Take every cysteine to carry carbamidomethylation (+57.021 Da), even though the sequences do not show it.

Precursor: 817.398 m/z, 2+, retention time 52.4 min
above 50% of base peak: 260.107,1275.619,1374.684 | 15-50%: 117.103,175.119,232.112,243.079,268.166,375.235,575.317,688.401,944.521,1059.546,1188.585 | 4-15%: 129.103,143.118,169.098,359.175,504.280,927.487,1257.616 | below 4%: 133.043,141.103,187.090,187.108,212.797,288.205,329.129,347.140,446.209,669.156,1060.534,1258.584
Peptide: VCVSEDQQLAESLR - 99%
Modified residues: only the fixed ones
Share of listed intensity explained: 81%
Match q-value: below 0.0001
Order not shown by the fragments: V1-C2
Explained peaks:
y1 +R	175.119
y2 +L	288.205
y3 +S	375.235
y4 +E	504.280
y5 +A	575.317
y6 +L	688.401
y8 +QQ	944.521
y9 +D	1059.546
y10 +E	1188.585
y11 +S	1275.619
y12 +V	1374.684
b2 +VC	260.107
b3 +V	359.175
b4 +S	446.209
y8-NH3	927.487
y11-H2O	1257.616
y11-NH3	1258.584
a2	232.112
int. VS-H2O	169.098
int. VS	187.108
int. CVS-H2O	329.129
int. CVS	347.140
imm C(cam)	133.043

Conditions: The specimen is from Microbacterium sp. Recorded for this sample: strain: HG3. Peptides were produced with trypsin as the protease. The mass spectrometer was Q Exactive HF.